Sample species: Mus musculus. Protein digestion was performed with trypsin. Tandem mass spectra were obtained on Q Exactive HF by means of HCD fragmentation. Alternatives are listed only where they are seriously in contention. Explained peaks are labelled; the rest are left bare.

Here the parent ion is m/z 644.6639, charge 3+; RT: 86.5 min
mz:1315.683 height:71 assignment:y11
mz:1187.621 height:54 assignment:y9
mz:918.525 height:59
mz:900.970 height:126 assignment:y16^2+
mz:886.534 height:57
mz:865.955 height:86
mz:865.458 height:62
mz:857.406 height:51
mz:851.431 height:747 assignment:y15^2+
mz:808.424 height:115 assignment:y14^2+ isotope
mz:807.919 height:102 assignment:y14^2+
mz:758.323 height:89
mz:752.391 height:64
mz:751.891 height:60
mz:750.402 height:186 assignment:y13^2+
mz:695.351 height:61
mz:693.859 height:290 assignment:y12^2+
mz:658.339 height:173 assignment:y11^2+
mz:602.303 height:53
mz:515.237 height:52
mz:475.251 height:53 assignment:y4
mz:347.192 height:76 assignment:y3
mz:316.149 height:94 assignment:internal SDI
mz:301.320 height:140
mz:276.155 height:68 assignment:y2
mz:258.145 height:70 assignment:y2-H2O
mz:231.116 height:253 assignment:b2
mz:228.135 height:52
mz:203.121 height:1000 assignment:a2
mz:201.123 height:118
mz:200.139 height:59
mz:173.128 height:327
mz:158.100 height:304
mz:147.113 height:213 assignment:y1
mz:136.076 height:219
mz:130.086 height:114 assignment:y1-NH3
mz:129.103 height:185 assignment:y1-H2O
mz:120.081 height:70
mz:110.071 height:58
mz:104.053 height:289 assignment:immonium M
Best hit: MVSDIAGAWQRLEQAEK
Estimated confidence: 0.90
Monoisotopic mass: 1930.9571 Da | Precursor error: +6.6 ppm | Matched intensity: 68% | Bonds covered: 11 of 16 | Protein: Alpha-actinin-2 (Actn2, Q9JI91) | Species: Mus musculus | Neutral mass: 1930.970 Da